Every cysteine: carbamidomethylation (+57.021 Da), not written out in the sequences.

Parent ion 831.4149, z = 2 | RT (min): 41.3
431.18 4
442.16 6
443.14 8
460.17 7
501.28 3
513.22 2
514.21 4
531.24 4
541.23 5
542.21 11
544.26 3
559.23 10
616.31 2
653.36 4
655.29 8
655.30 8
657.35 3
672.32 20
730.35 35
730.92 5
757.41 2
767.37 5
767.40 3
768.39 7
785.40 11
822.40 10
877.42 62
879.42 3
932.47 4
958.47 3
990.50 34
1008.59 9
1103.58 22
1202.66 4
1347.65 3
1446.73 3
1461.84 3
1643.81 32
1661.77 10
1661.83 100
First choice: QSEDVLIFGGDQTPR (prob. 99%)
PTMs: none | Calculated mass: 1660.8057 Da | Cleavages seen: 8 of 14 | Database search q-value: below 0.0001 | Precursor neutral mass: 1660.815 Da
Labelled peaks: 501.28 (y4), 616.31 (y5), 730.35 (y7), 877.42 (y8), 990.50 (y9), 1103.58 (y10), 1202.66 (y11), 1446.73 (y13), 460.17 (b4), 559.23 (b5), 672.32 (b6), 785.40 (b7), 932.47 (b8), 442.16 (b4-18), 443.14 (b4-17), 541.23 (b5-18), 542.21 (b5-17), 655.29 (b6-17), 767.40 (b7-18), 531.24 (a5), 757.41 (a7), 822.40 (prec-18^2+), 431.18 (int(SEDV))

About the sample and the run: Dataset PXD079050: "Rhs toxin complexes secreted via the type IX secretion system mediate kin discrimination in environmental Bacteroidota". The sample was obtained from Chryseobacterium nematophagum. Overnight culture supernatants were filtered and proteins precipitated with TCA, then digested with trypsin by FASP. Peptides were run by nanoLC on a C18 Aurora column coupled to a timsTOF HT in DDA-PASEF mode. Conditions of this sample: material: culture supernatant (secreted proteins); time: overnight culture; extract: TCA precipitation. Proteolytic enzyme: trypsin. Mass spectrometer: timsTOF HT.